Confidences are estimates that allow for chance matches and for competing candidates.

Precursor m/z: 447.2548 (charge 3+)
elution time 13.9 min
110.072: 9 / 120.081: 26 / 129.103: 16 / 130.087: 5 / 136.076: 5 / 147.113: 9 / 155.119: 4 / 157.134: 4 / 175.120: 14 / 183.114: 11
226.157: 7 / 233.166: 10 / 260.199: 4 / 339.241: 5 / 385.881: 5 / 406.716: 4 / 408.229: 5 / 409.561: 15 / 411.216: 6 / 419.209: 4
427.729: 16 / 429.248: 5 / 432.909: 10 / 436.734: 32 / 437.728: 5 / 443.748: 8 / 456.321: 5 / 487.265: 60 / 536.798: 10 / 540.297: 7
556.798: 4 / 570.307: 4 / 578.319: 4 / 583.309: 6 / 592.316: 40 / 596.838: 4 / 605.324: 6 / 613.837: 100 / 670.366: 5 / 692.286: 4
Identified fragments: 147.113 -> y1 +K; 260.199 -> y2 +L; 456.321 -> y4 +PV; 540.297 -> y9^2; 596.838 -> y10^2 +L; 129.103 -> y1-H2O; 130.087 -> y1-NH3; 233.166 -> a2; 110.072 -> H immonium; 120.081 -> F immonium
Proposed sequence: FLNEKDHPVLK
Confidence: 0.99
Not ruled out: none
Modifications: none
Calculated monoisotopic mass: 1338.7296 Da
Error: +9.7 ppm
From protein: Acetyl-CoA decarbonylase/synthase complex subunit beta (cdhB, Q6LYK8)
Protein positions: 387-397
Taxon: Methanococcus maripaludis
Order not shown by the fragments: N3-H7, P8-V9

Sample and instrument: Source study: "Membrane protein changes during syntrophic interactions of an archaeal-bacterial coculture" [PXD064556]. Species in the dataset: Nitratidesulfovibrio vulgaris str. Hildenborough and Methanococcus maripaludis S2. Proteins were digested with trypsin. For these measurements the instrument was Orbitrap Exploris 480 and fragmentation was done by HCD.